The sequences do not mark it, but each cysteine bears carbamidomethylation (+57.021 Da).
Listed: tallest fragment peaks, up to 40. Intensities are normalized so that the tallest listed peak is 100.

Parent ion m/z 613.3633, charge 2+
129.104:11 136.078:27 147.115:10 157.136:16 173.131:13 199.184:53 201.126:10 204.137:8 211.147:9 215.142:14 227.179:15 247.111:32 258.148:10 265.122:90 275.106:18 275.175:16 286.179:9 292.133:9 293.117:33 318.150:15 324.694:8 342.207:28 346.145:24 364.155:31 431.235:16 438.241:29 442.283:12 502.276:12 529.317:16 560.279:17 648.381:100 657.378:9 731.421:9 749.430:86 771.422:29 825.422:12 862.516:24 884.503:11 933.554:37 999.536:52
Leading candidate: IIDINQSPIGR
Confidence: 0.90
Modified residues: none; Elemental formula: C53H92N16O17; Theoretical neutral mass: 1224.6826 Da; Mass error: +24.0 ppm; Bond coverage: 6 of 10; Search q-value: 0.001; Protein's organism: Brochothrix thermosphacta; Precursor neutral mass: 1224.712 Da
What each peak is: a2+ = 199.184, b2+ = 227.179, b3+ = 342.207, y4+ = 442.283, y5+ = 529.317, y6+ = 657.378, y7+ = 771.422, y8+ = 884.503, y9+ = 999.536

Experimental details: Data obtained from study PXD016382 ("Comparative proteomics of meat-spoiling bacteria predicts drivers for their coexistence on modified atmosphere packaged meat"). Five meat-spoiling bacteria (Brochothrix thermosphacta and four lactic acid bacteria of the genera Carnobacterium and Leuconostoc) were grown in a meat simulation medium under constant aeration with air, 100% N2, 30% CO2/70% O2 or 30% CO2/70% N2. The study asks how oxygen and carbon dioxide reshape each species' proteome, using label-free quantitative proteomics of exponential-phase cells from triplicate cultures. Recorded for this sample: material: bacterial cells; medium: meat simulation medium; time: exponential growth phase. The digesting enzyme was trypsin. Fragmentation by HCD; spectra measured on Q Exactive HF-X.